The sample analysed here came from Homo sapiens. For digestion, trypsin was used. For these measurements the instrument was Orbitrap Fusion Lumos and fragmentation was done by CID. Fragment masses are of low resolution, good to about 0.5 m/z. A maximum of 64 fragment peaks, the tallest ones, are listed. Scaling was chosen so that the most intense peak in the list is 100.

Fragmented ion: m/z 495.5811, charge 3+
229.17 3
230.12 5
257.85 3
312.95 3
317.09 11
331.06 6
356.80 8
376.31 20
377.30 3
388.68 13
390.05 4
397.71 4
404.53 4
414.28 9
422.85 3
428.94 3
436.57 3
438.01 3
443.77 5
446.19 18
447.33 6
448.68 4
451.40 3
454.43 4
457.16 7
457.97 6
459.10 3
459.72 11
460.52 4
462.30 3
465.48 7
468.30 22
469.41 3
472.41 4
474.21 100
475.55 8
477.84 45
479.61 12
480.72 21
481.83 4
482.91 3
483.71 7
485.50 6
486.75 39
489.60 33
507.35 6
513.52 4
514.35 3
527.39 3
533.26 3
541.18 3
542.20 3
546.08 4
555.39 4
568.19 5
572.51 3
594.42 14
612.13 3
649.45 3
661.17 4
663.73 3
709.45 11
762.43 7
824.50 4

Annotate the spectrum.
376.31	y_1
507.35	y_2
594.42	y_3
709.45	y_4
824.50	y_5
388.68	b_4(2+)
446.19	b_5(2+)
480.72	b_6-18(2+)

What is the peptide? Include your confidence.
[TMT6plex]-M[Oxidation]FHDDSMK[TMT6plex]
Certainty: confident, 99%
Lower-ranked matches: none found

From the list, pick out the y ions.
y1, y2, y3, y4 and y5.

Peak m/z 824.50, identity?
The ion y_5 gives the peak at m/z 824.50; it corresponds to the last 5 residues (DDSMK), charge 1+.

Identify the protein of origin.
Chromatin assembly factor 1 subunit B (CHAF1B, Q13112), residues 227 to 234.

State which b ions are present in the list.
b4 and b5.